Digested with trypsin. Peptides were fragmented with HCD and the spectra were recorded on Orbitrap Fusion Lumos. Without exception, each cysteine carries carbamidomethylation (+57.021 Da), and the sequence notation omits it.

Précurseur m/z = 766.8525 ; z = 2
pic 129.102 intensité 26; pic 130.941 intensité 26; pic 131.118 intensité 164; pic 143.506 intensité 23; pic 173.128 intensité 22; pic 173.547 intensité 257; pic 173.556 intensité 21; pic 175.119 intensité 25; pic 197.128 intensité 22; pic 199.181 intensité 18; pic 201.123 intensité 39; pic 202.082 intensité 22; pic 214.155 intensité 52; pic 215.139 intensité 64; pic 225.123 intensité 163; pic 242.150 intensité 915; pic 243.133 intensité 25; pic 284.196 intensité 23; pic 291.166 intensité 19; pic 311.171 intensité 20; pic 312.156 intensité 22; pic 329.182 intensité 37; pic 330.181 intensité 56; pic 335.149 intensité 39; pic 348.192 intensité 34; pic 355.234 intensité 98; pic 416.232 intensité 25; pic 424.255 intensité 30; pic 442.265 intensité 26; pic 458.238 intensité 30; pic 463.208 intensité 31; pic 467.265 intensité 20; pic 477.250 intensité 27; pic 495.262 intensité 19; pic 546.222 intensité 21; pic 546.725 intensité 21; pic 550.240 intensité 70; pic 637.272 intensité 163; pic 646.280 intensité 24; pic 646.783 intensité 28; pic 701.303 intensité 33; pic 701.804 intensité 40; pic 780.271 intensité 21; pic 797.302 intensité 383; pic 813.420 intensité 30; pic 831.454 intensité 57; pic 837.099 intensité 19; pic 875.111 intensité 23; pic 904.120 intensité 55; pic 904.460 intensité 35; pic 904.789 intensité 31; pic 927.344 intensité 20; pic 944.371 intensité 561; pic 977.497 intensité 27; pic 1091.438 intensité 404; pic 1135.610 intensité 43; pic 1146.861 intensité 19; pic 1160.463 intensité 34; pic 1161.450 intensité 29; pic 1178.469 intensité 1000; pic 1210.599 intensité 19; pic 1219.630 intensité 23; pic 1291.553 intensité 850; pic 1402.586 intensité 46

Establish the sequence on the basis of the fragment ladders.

Converting the precursor at m/z 766.8525 (2+) to neutral mass gives 1531.690 Da.

y ladder from the C-terminus, baseline water + proton = 19.018:
y1 175.119: +156.101 = R
y2 335.149: +160.030 = C(+57.02)
y3 463.208: +128.059 = Q
y4 550.240: +87.032 = S
y5 637.272: +87.032 = S
y6 797.302: +160.030 = C(+57.02)
y7 944.371: +147.069 = F
y8 1091.438: +147.067 = F
y9 1178.469: +87.031 = S
y10 1291.553: +113.084 = L/I
From the end of the y ladder to the whole peptide (MH+): 241.14 = a gap (could be L/I + Q, in either order)

From a start of one proton (1.007), the b ions read from the N-terminal end:
b2 242.150: +241.143 = a gap (could be L/I + Q, in either order)
b3 355.234: +113.084 = L/I
b4 442.265: +87.031 = S

What the steps support is [241.143 Da]LSFFCSSQCR; they leave the rest open. Mass does not tell L from I, so L stands for either.

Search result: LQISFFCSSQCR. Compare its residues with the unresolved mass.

Gap 241.143 -> LQ (241.143)
Calculated mass 1531.691 Da; observed 1531.690 Da.

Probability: 99%
Ion assignments: 175.119 (y1), 335.149 (y2), 463.208 (y3), 550.240 (y4), 637.272 (y5), 797.302 (y6), 944.371 (y7), 1091.438 (y8), 546.222 (y8 2+), 1178.469 (y9), 1291.553 (y10), 646.280 (y10 2+), 242.150 (b2), 355.234 (b3), 442.265 (b4), 780.271 (y6-NH3), 927.344 (y7-NH3), 1160.463 (y9-H2O), 1161.450 (y9-NH3), 1402.586 (y11-NH3), 701.303 (y11-H2O 2+), 701.804 (y11-NH3 2+), 225.123 (b2-NH3), 424.255 (b4-H2O), 214.155 (a2), 173.128 (int(IS-CO)), 201.123 (int(IS)), 311.171 (int(QIS-H2O)), 329.182 (int(QIS)), 330.181 (int(ISF-H2O)), 348.192 (int(ISF)), 495.262 (int(ISFF)), 546.725 (y8 2+ 13C), 646.783 (y10 2+ 13C)